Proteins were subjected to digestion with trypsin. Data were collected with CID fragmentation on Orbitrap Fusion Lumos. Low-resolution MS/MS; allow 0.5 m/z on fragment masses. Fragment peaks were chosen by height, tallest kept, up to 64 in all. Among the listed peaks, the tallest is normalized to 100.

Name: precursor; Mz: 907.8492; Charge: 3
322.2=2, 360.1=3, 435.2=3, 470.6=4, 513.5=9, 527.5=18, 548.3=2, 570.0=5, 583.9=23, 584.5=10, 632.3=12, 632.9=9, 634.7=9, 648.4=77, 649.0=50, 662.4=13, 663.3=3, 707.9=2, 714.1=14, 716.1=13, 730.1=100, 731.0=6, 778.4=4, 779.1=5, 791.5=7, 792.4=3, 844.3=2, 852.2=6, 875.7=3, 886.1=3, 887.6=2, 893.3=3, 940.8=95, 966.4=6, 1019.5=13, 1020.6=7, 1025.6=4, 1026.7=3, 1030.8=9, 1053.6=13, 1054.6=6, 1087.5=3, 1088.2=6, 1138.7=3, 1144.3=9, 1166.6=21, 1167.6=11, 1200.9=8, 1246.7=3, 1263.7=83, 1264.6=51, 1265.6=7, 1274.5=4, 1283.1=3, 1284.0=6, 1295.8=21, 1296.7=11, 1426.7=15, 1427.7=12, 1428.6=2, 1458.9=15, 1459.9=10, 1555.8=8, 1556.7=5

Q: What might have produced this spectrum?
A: [+229.1629]-VRVPTTGIIEYPFDLENIIFR
Est. probability: 99%

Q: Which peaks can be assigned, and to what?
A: 322.2: y2 | 435.2: y3 | 527.5: b8(2+) | 548.3: y4 | 583.9: b9(2+) or y9(2+) | 632.3: y10(2+) | 648.4: b10(2+) | 662.4: y5 | 663.3: y5+i | 714.1: y11(2+) | 730.1: b11(2+) | 791.5: y6 | 792.4: y6+i | 852.2: b13(2+) | 1019.5: y8 | 1020.6: y8+i | 1025.6: a8 | 1030.8: b16(2+) | 1053.6: b8 | 1054.6: b8+i | 1087.5: b17(2+) | 1144.3: b18(2+) | 1166.6: y9 | 1167.6: y9+i | 1200.9: b19(2+) | 1246.7: y10-NH3 | 1263.7: y10 | 1264.6: y10+i | 1274.5: b20(2+) | 1295.8: b10 | 1296.7: b10+i | 1426.7: y11 | 1427.7: y11+i | 1458.9: b11 | 1459.9: b11+i | 1555.8: y12 | 1556.7: y12+i

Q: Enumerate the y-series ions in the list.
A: y2, y3, y4, y5, y6, y8, y9, y10, y11 and y12.

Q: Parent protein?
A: Guanine nucleotide-binding protein subunit alpha-11 (GNA11, P29992), residues 182 to 202; number of other genes with the same peptide: 1.

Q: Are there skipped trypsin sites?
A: missed=1; after R2.

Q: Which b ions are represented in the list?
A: b8, b10, b11, b13, b16, b17, b18, b19 and b20.